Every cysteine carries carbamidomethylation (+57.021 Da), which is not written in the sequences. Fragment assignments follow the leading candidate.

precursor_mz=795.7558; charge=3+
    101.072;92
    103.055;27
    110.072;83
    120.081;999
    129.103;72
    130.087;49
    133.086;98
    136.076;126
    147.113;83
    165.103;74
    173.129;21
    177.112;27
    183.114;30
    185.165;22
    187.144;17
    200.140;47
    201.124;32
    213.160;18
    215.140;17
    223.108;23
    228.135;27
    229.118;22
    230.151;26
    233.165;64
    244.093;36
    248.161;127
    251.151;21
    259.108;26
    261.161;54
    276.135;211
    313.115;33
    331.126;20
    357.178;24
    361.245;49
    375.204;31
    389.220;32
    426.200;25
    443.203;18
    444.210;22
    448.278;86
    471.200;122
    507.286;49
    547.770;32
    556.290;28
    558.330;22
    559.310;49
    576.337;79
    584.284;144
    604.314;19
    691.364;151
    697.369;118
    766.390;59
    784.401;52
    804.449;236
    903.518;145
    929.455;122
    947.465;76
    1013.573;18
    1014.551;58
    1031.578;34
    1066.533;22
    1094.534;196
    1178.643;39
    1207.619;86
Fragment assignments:
147.113,y1
248.161,y2
361.245,y3
448.278,y4
576.337,y5
691.364,y6
804.449,y7
903.518,y8
1031.578,y9
1178.643,y10
471.200,b4
584.284,b5
697.369,b6
784.401,b7
947.465,b8
1094.534,b9
547.770,b9++
1207.619,b10
604.314,b10++
129.103,y1-H2O
130.087,y1-NH3
230.151,y2-H2O
558.330,y5-H2O
559.310,y5-NH3
1013.573,y9-H2O
1014.551,y9-NH3
507.286,y9-H2O++
766.390,b7-H2O
929.455,b8-H2O
443.203,a4
556.290,a5
1066.533,a9
173.129,internal IS-CO
183.114,internal IS-H2O
185.165,internal VL-CO
187.144,internal LT-CO
200.140,internal QV-CO
201.124,internal IS
213.160,internal VL
215.140,internal LT
228.135,internal QV
229.118,internal LD
233.165,internal FL-CO
244.093,internal DQ
251.151,internal HI
261.161,internal FL
276.135,internal FQ
313.115,internal DQS-H2O
331.126,internal DQS
357.178,internal LDQ
375.204,internal FQV
389.220,internal LFQ
444.210,internal LDQS
101.072,imm. Q
110.072,imm. H
120.081,imm. F
136.076,imm. Y
What it could be:
* DAFHIISYFLFQVLDQSLTK - 99%
Modifications: none
Calculated monoisotopic mass: 2384.2416 Da
Error: +1.6 ppm
Explained intensity: 94%
Protein: HAUS augmin-like complex subunit 6 (HAUS6, Q7Z4H7)
Neutral mass: 2384.246 Da
Order taken from the database: D1-H4

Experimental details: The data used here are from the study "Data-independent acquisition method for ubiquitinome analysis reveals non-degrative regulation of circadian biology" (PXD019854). organism=Homo sapiens. Digested with trypsin. Mass spectrometer: Q Exactive. Fragmentation method: HCD.